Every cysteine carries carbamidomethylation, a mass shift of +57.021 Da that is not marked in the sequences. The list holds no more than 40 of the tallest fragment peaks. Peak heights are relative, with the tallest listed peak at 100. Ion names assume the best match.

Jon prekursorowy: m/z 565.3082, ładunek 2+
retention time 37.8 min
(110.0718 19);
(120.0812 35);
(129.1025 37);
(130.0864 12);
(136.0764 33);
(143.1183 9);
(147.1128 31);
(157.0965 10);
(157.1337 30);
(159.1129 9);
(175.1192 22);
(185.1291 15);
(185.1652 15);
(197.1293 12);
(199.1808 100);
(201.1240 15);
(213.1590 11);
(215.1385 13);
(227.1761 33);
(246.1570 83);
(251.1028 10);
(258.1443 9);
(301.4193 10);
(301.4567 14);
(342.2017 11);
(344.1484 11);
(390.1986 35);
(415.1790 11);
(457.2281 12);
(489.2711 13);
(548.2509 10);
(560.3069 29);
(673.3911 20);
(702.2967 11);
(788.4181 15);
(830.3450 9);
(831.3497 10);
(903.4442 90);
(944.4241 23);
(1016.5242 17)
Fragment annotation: y1 +K (147.1128) | y3 +NE (390.1986) | y4 +V (489.2711) | y5 +A (560.3069) | y6 +I (673.3911) | y7 +D (788.4181) | y8 +D (903.4442) | y9 +L (1016.5242) | b2 +LL (227.1761) | b3 +D (342.2017) | b4 +D (457.2281) | y1-H2O (129.1025) | y1-NH3 (130.0864) | y2-H2O (258.1443) | a2 (199.1808) | int. IA-CO (157.1337) | int. IA (185.1291) | int. LDD (344.1484)
What it could be:
1. LLDDIAVNEK	almost certain, 99%
PTMs: none; Formula: C49H84N12O18; Monoisotopic mass: 1128.6027 Da; Error: -0.7 ppm; Matched intensity: 57%; Bonds covered: 8 of 9; Protein match: Metalloendopeptidase (c6ast3, A0AB32TRG5); Position in protein: 48-57

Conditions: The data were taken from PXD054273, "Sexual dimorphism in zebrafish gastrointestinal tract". The sample originates from Danio rerio. Experimental condition: material: gastrointestinal tract. Digested with trypsin. Acquired on Q Exactive HF with HCD.